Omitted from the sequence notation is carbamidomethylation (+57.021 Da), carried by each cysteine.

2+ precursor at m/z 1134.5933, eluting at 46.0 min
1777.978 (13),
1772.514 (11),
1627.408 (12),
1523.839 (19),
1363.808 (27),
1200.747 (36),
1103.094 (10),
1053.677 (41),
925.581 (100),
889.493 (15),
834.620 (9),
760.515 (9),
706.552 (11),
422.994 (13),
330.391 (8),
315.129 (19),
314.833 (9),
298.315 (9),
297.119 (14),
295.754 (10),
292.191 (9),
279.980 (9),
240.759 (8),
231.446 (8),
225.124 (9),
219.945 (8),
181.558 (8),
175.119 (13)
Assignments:
  175.119 y1
  925.581 y9
  1053.677 y10
  1200.747 y11
  1363.808 y12
  1523.839 y13
  315.129 b3
  297.119 b3-18
Peptide: EANIGM[+15.9949]LCYFKPSAGLVILR
Reliability: fairly high, 90%
Chemical formula: C102H166N26O28S2 | Share of listed intensity explained: 58% | Cleavages seen: 7 of 19 | From protein: Aminopeptidase N-like protein peptidase family M1 (Fjoh_3437, A5FEB2) | Protein positions: 497-516 | Observed mass: 2267.172 Da | Order not fixed by the main ion series: E1-N3, I4-L7, P12-L19

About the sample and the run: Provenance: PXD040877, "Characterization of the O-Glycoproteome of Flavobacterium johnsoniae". The sample comes from Flavobacterium johnsoniae UW101. Experimental condition: strain: UW101; extract: SDS-PAGE gel bands, trypsin digest. Proteins were subjected to digestion with trypsin. Acquisition was done on Orbitrap Fusion Lumos.